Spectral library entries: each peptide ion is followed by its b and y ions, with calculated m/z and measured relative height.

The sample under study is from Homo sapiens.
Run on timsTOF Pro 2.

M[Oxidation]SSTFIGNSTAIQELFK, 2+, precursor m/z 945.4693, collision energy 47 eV
m/z = 235.075 | abundance = 15 | id = b2
m/z = 294.181 | abundance = 18 | id = y2
m/z = 322.107 | abundance = 18 | id = b3
m/z = 407.265 | abundance = 25 | id = y3
m/z = 423.154 | abundance = 57 | id = b4
m/z = 536.308 | abundance = 26 | id = y4
m/z = 570.223 | abundance = 56 | id = b5
m/z = 664.366 | abundance = 100 | id = y5
m/z = 683.307 | abundance = 55 | id = b6
m/z = 740.328 | abundance = 30 | id = b7
m/z = 777.451 | abundance = 18 | id = y6
m/z = 848.488 | abundance = 33 | id = y7
m/z = 854.371 | abundance = 14 | id = b8
m/z = 941.403 | abundance = 36 | id = b9
m/z = 949.535 | abundance = 17 | id = y8
m/z = 1036.567 | abundance = 38 | id = y9
m/z = 1042.451 | abundance = 2 | id = b10
m/z = 1113.488 | abundance = 16 | id = b11
m/z = 1150.610 | abundance = 27 | id = y10
m/z = 1207.632 | abundance = 72 | id = y11
m/z = 1226.572 | abundance = 3 | id = b12
m/z = 1320.716 | abundance = 34 | id = y12
m/z = 1354.631 | abundance = 14 | id = b13
m/z = 1467.784 | abundance = 24 | id = y13
m/z = 1483.673 | abundance = 5 | id = b14
m/z = 1568.832 | abundance = 11 | id = y14
m/z = 1596.757 | abundance = 6 | id = b15
m/z = 1655.864 | abundance = 8 | id = y15

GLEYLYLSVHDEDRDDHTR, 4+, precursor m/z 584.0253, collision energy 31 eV
m/z = 413.226 | abundance = 10 | id = y3
m/z = 457.707 | abundance = 31 | id = y7^2+
m/z = 522.229 | abundance = 21 | id = y8^2+
m/z = 528.253 | abundance = 23 | id = y4
m/z = 579.742 | abundance = 40 | id = y9^2+
m/z = 643.279 | abundance = 40 | id = y5
m/z = 648.272 | abundance = 100 | id = y10^2+
m/z = 741.322 | abundance = 88 | id = y12^2+
m/z = 797.864 | abundance = 49 | id = y13^2+
m/z = 799.381 | abundance = 32 | id = y6
m/z = 879.396 | abundance = 51 | id = y14^2+
m/z = 935.938 | abundance = 30 | id = y15^2+
m/z = 1017.469 | abundance = 50 | id = y16^2+

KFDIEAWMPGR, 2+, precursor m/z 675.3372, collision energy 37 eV
m/z = 391.198 | abundance = 69 | id = b3
m/z = 460.234 | abundance = 27 | id = y4
m/z = 717.350 | abundance = 54 | id = y6
m/z = 846.393 | abundance = 100 | id = y7
m/z = 959.477 | abundance = 77 | id = y8
m/z = 1074.504 | abundance = 57 | id = y9
m/z = 1221.572 | abundance = 50 | id = y10